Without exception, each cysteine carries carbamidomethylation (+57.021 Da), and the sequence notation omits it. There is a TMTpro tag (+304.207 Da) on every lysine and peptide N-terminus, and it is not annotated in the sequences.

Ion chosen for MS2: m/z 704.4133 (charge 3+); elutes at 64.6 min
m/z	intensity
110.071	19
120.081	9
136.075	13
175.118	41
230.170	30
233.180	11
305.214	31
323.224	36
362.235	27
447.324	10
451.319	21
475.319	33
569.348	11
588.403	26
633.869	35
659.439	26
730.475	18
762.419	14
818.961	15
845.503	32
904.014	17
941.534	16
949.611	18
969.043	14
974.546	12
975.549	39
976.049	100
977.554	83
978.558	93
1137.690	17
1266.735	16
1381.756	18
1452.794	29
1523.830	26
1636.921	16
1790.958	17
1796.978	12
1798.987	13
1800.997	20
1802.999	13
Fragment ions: 949.611 y6 | 1137.690 y8 +ST | 569.348 y8^2 | 1266.735 y9 +E | 633.869 y9^2 | 1381.756 y10 +D | 1452.794 y11 +A | 1523.830 y12 +A | 762.419 y12^2 | 1636.921 y13 +L | 818.961 y13^2 | 362.235 b1 +G | 475.319 b2 +I | 588.403 b3 +L | 659.439 b4 +A | 730.475 b5 +A | 845.503 b6 +D | 974.546 b7 +E | 447.324 a2 | 305.214 tag ion
Match: GILAADESTGSIAKR(me)
ID confidence: 25%
Precursor neutral mass: 2110.218 Da

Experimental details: Biological source: Homo sapiens. The proteins underwent trypsin digestion. The instrument was Orbitrap Exploris 480, and the fragmentation method was HCD.